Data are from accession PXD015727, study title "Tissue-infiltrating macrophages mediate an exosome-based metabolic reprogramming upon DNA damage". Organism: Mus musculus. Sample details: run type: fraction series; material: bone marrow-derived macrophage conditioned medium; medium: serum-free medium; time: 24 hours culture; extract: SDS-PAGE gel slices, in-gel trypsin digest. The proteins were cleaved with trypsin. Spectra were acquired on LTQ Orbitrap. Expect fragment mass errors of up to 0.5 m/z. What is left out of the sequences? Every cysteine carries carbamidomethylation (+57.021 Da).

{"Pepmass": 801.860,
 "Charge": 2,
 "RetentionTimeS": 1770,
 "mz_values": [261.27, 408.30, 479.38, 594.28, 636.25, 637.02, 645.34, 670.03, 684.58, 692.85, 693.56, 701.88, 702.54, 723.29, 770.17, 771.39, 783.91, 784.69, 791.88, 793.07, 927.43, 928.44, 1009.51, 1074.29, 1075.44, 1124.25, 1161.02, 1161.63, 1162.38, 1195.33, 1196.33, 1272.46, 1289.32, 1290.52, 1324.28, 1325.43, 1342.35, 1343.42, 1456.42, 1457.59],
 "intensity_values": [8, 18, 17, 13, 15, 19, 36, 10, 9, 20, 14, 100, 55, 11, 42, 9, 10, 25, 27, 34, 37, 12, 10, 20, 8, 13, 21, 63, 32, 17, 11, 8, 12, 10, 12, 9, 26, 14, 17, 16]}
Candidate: SILQSM[Oxidation]GM[Oxidation]EDAFNK
Confidence in the match: almost certain
Molecular formula: C66H107N17O25S2
Calculated mass: 1601.7065 Da
Share of listed intensity explained: 65%
Protein's organism: Mus musculus
What each peak is: 261.27 is y2, 408.30 is y3, 479.38 is y4, 594.28 is y5, 723.29 is y6, 927.43 is y8, 1074.29 is y9, 1161.63 is y10, 1289.32 is y11, 645.34 is y11(2+), 701.88 is y12(2+), 1009.51 is b9, 1124.25 is b10, 1195.33 is b11, 1342.35 is b12, 1456.42 is b13, 1272.46 is y11-NH3, 636.25 is y11-H2O(2+), 692.85 is y12-H2O(2+), 793.07 is precursor-H2O(2+), 928.44 is y8+i, 1075.44 is y9+i, 1196.33 is b11+i, 1343.42 is b12+i, 1457.59 is b13+i